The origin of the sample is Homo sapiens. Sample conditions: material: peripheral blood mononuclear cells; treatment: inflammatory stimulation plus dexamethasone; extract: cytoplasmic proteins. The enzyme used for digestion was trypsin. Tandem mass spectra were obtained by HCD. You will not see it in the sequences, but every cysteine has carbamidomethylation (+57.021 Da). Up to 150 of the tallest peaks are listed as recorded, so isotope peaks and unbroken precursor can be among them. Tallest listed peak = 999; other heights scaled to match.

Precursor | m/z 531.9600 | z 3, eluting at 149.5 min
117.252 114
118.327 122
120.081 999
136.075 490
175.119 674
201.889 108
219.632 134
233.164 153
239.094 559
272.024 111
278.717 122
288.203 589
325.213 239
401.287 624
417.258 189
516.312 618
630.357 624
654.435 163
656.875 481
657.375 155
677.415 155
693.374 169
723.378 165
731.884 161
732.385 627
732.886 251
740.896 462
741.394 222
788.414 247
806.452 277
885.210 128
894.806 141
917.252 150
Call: IFRIFEGTNDILR (confidence 90%)
Mods: none | Calculated monoisotopic mass: 1592.8675 Da | Precursor error: -5.8 ppm | Protein: Very long-chain specific acyl-CoA dehydrogenase, mitochondrial (ACADVL, P49748) | Neutral mass: 1592.858 Da | Order not shown by the fragments: F2-R3, I4-F5, G7-T8
Fragment matches: 175.119 y1, 288.203 y2, 401.287 y3, 516.312 y4, 630.357 y5, 788.414 y7, 740.896 y12(2+), 417.258 b3, 677.415 b5, 806.452 b6, 731.884 y12-H2O(2+), 732.385 y12-NH3(2+), 233.164 a2, 120.081 immonium F, 732.886 y12-NH3(2+) iso1, 741.394 y12(2+) iso1